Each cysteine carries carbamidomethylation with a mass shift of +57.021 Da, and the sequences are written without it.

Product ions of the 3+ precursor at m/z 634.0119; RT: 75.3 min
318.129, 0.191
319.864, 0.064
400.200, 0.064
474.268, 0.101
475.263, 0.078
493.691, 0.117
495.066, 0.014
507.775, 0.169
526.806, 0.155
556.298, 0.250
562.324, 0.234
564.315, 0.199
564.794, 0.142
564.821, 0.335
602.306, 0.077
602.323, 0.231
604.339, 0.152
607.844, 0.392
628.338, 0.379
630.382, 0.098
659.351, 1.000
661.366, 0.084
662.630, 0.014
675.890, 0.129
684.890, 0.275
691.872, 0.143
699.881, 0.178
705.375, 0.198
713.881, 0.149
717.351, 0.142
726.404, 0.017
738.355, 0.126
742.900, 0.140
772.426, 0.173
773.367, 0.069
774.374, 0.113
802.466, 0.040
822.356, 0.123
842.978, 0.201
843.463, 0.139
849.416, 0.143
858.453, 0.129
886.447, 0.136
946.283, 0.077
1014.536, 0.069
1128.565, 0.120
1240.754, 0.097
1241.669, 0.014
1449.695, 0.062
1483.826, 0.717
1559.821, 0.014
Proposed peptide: DTSLDQLLNKLGGAIEGR [0.99]
Theoretical neutral mass: 1899.0062 Da
Bonds covered: 9 of 17
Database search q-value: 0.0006
Protein match: Uncharacterized protein (CHLRE_02g077200v5, A0A2K3E093)
Species: Chlamydomonas reinhardtii
Measured neutral mass: 1899.014 Da
Order not fixed by the main ion series: D1-L4, N9-K10, G13-A14, I15-R18
Peak labels:
m/z 474.268: y4
m/z 564.794: b10 2+
m/z 602.323: y6
m/z 628.338: prec-NH3 3+
m/z 659.351: y7
m/z 675.890: y13-H2O 2+
m/z 684.890: y13 2+
m/z 705.375: b14-NH3 2+
m/z 713.881: b14 2+
m/z 772.426: y8
m/z 773.367: b7
m/z 858.453: a8
m/z 886.447: b8
m/z 1240.754: y12
m/z 1241.669: b11
m/z 1483.826: y14

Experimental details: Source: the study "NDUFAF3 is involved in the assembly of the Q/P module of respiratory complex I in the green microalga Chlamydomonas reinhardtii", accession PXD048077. The sample is from Chlamydomonas reinhardtii. Experimental condition: material: purified mitochondria; extract: immunoprecipitation eluate. Digestion protease: trypsin. Spectra were acquired on Q Exactive.